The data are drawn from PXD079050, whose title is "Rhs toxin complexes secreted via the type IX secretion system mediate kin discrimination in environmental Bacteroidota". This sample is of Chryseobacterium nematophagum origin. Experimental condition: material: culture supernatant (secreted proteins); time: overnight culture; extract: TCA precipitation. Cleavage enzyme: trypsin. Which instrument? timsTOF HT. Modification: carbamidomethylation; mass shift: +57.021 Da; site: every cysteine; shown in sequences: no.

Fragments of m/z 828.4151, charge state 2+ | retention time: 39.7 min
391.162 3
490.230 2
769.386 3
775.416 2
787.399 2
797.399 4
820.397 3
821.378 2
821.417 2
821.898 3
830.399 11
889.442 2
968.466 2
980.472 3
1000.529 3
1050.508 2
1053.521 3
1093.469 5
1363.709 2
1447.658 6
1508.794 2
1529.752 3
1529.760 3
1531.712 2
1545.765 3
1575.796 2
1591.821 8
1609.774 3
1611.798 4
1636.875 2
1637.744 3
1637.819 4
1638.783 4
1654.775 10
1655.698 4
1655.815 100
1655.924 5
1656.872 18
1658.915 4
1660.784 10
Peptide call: M(ox)KDVLYDVTALEDK - high
Modified residues: oxidation on M1
Elemental formula: C72H118N16O26S
Monoisotopic mass: 1654.8124 Da
Precursor error: +2.0 ppm
Matched intensity: 43%
Bonds covered: 5 of 13
Neutral mass: 1654.816 Da
Residues the ladder does not order: K2-D3, L5-D7, T9-K14
Fragment ions:
391.162 3 b3
490.230 2 b4
769.386 3 ?
775.416 2 y7
787.399 2 ?
797.399 4 ?
820.397 3 ?
821.378 2 ?
821.417 2 ?
821.898 3 ?
830.399 11 ?
889.442 2 ?
968.466 2 ?
980.472 3 b8
1000.529 3 ?
1050.508 2 ?
1053.521 3 ?
1093.469 5 ?
1363.709 2 ?
1447.658 6 ?
1508.794 2 y13
1529.752 3 ?
1529.760 3 ?
1531.712 2 ?
1545.765 3 ?
1575.796 2 ?
1591.821 8 ?
1609.774 3 ?
1611.798 4 ?
1636.875 2 ?
1637.744 3 ?
1637.819 4 ?
1638.783 4 ?
1654.775 10 ?
1655.698 4 ?
1655.815 100 precursor
1655.924 5 ?
1656.872 18 ?
1658.915 4 ?
1660.784 10 ?